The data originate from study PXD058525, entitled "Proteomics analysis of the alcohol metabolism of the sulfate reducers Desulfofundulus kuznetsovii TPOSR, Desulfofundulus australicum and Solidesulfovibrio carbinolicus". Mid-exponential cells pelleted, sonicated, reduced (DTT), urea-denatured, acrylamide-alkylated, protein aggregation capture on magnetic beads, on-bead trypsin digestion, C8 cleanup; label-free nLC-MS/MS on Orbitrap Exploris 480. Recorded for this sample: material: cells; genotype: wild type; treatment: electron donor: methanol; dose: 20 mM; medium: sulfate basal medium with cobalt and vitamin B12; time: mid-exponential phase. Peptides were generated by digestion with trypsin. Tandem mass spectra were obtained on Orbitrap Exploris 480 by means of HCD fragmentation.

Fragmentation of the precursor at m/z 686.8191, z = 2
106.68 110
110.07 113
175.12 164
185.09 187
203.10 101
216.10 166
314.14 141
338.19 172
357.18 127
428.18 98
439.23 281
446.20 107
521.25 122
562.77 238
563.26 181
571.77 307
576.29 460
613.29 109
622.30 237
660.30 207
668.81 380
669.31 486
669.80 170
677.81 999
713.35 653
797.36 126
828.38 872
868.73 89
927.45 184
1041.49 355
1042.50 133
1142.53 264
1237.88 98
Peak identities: 110.07 (immonium H) | 175.12 (y1) | 203.10 (a2) | 216.10 (internal TN) | 314.14 (b3-H2O) | 338.19 (y2) | 357.18 (y5^2) | 428.18 (b4-H2O) | 439.23 (y3) | 521.25 (y8^2) | 562.77 (y9-H2O^2) | 563.26 (y9-NH3^2) | 571.77 (y9^2) | 576.29 (y4) | 613.29 (y10-H2O^2) | 622.30 (y10^2) | 677.81 (precursor-H2O^2) | 713.35 (y5) | 797.36 (b7) | 828.38 (y6) | 927.45 (y7) | 1041.49 (y8) | 1142.53 (y9)
Candidate sequences: {"ETTNVDHHTYR": "99%"}
Mods: none | Calculated monoisotopic mass: 1371.6167 Da | Source protein: RimK family alpha-L-glutamate ligase (C3Y92_10880, A0A4P6HR09) | Position in protein: 247-257 | Order not shown by the fragments: none